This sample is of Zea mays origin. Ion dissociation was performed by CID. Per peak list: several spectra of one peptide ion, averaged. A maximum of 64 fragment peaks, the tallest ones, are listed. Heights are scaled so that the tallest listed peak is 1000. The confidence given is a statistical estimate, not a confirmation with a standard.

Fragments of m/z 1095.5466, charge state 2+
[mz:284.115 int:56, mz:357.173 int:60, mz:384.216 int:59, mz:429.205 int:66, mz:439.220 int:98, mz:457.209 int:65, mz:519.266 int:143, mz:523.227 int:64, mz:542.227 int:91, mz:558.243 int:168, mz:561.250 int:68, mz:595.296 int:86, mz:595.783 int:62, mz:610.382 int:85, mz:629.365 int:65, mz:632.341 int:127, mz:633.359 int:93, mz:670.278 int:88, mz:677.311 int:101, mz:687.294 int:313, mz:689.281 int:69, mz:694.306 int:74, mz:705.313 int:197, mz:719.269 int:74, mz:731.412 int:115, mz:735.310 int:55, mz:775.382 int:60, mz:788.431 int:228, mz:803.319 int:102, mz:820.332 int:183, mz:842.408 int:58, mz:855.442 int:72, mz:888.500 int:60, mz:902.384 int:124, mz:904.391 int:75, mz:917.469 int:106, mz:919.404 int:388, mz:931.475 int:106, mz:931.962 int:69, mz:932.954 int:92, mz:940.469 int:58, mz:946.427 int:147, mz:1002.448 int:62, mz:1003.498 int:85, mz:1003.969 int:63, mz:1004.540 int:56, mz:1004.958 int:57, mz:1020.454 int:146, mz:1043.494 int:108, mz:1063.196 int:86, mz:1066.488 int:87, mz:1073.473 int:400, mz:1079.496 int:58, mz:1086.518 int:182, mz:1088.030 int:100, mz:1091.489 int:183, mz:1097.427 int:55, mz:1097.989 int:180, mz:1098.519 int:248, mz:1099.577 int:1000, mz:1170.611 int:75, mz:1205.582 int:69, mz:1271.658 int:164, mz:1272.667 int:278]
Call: N[Deamidated]NVQTFDVTAPDVGVINMVR (confidence 85%); alternatively NN[Deamidated]VQTFDVTAPDVGVINMVR (confidence 10%)
Modified residues: deamidation on N1; Calculated mass: 2189.0787 Da; Intensity explained: 59%; Bonds covered: 12 of 19; Residues whose order the peaks leave open: N1-V3, P11-V13, N17-R20
Assignments (best match): internal APD 284.115, internal GVIN 384.216, a4 429.205, b4 457.209, y4 519.266, b5 558.243, y5 632.341, a6 677.311, b6-H2O 687.294, b6 705.313, y6 731.412, y7 788.431, b7-NH3 803.319, b7 820.332, b8-NH3 902.384, b8 919.404, y17^2 931.475, y17^2+i 931.962, b9-H2O 1002.448, b9 1020.454, b10-H2O 1073.473, precursor-H2O^2 1086.518, b10 1091.489, y10 1099.577, y11 1170.611, y12 1271.658